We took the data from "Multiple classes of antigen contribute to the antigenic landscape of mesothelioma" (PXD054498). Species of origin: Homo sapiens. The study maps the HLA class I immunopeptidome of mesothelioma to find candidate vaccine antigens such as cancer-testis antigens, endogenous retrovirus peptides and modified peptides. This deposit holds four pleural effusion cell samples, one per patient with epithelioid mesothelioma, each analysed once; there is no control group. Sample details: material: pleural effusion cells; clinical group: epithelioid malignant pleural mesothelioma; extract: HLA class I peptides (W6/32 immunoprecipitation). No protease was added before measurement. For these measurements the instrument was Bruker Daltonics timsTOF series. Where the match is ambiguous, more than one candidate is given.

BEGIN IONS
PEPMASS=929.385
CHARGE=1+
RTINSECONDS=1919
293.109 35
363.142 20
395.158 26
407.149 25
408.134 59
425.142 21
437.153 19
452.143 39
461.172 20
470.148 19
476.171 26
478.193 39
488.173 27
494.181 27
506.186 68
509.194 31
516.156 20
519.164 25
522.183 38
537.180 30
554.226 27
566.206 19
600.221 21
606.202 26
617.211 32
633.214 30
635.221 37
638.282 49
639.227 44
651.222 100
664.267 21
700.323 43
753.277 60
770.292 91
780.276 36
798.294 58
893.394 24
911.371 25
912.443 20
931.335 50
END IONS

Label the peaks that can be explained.
| m/z | ion |
|---|---|
| 293.109 | b2+ +YE |
| 408.134 | b3+ +D |
| 537.180 | b4+ +E |
| 651.222 | b6+ +GG |
| 798.294 | b7+ +F |
| 519.164 | b4-H2O+ |
| 633.214 | b6-H2O+ |
| 780.276 | b7-H2O+ |
| 770.292 | a7+ |
| 911.371 | parent-H2O+ |

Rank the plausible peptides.
YEDEGGFL (99%)

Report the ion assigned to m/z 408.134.
m/z 408.134 corresponds to b3+, i.e. the first 3 residues (YED), charge 1+.

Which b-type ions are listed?
b2, b3, b4, b6 and b7.

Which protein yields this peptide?
DNA excision repair protein ERCC-5 (ERCC5, P28715), residues 266 to 273.